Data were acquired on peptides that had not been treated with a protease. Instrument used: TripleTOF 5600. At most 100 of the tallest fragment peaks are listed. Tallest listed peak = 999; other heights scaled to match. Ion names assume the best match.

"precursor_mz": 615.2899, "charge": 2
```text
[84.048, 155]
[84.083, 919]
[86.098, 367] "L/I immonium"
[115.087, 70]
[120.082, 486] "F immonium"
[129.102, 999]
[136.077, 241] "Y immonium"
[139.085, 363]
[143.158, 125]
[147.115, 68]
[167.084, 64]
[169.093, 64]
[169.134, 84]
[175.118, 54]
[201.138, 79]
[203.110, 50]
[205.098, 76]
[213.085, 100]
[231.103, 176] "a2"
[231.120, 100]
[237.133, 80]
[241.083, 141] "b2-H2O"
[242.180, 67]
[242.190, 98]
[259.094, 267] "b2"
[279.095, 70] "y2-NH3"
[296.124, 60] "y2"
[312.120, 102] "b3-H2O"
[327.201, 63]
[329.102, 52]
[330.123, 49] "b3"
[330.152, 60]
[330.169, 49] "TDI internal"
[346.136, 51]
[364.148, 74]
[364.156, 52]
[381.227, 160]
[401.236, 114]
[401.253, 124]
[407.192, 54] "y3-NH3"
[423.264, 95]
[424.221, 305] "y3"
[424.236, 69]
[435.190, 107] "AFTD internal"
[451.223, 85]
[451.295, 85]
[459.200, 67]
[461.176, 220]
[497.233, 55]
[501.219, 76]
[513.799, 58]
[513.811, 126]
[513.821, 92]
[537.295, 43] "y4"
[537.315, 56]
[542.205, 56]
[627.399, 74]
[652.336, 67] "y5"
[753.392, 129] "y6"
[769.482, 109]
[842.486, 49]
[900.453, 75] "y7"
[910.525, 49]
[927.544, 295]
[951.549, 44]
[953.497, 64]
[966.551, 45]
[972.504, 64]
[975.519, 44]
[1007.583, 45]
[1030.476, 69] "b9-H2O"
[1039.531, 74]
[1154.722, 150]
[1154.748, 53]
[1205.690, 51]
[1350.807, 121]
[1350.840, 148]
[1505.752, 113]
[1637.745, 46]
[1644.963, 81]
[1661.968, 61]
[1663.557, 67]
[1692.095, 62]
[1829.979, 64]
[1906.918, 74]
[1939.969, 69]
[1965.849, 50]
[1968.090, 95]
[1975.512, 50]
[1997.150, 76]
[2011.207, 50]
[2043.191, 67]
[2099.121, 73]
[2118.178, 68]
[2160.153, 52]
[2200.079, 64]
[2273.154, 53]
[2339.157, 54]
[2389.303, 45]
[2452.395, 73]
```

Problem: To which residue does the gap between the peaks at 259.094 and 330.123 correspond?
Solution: The distance between the peaks is 71.029, which fits the residue mass of alanine (A), 71.037.

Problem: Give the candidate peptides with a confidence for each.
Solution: EEAFTDIKNY (0.99)

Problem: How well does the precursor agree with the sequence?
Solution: With a calculated m/z of 615.2879, the error comes to +3.3 ppm.

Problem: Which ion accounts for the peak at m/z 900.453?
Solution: That's y7 at m/z 900.453, in other words the last 7 residues (FTDIKNY), charge 1+.

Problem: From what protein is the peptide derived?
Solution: Dynein regulatory complex subunit 4 (GAS8, O95995), residues 227 to 236.